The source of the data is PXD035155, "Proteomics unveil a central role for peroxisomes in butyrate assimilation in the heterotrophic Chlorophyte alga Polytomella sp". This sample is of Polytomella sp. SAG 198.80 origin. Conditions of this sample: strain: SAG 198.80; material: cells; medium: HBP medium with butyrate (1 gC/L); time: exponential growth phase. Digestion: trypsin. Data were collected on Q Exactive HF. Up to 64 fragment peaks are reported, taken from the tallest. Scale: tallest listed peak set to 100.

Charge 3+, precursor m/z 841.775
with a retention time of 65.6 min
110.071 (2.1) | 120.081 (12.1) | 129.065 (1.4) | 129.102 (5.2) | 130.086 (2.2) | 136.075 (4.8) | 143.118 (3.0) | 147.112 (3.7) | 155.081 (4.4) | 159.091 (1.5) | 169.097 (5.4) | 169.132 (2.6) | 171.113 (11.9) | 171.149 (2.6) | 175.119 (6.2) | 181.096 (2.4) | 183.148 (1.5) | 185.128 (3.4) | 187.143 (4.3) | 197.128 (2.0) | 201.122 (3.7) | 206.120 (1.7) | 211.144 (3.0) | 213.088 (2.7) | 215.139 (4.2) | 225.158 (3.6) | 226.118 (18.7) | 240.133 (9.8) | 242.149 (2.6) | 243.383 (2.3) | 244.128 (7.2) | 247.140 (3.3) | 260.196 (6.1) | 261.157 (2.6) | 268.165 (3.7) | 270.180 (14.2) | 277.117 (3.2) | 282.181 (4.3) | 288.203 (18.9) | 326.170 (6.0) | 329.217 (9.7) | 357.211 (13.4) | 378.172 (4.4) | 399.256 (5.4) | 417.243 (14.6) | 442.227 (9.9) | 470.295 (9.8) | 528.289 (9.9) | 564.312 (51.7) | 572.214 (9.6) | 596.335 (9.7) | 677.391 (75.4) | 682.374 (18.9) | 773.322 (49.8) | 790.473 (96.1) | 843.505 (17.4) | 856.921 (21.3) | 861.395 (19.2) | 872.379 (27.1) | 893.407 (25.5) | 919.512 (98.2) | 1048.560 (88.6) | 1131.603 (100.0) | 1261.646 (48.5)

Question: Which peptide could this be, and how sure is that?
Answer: ATALIETLPAAFEM(ox)EEILFELR
Confidence: very high
Close rivals: none

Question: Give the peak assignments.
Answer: 175.119 -> y1; 288.203 -> y2; 417.243 -> y3; 564.312 -> y4; 677.391 -> y5; 790.473 -> y6; 919.512 -> y7; 1048.560 -> y8; 244.128 -> b3; 357.211 -> b4; 470.295 -> b5; 1131.603 -> y19-H2O²⁺; 155.081 -> b2-H2O; 226.118 -> b3-H2O; 682.374 -> b7-H2O; 329.217 -> a4; 169.097 -> int PA; 183.148 -> int LP-CO; 185.128 -> int AL; 187.143 -> int TL-CO; 197.128 -> int TL-H2O; 211.144 -> int LP; 215.139 -> int TL; 240.133 -> int PAA; 261.157 -> int LF; 277.117 -> int FE; 282.181 -> int LPA; 399.256 -> int TALI; 120.081 -> imm(F)

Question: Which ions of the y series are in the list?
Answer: y1, y2, y3, y4, y5, y6, y7 and y8.

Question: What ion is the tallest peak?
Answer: The peak at m/z 1131.603 is y19-H2O²⁺: the last 19 residues (LIETLPAAFEMEEILFELR), charge 2+ after loss of water.

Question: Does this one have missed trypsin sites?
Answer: There are none.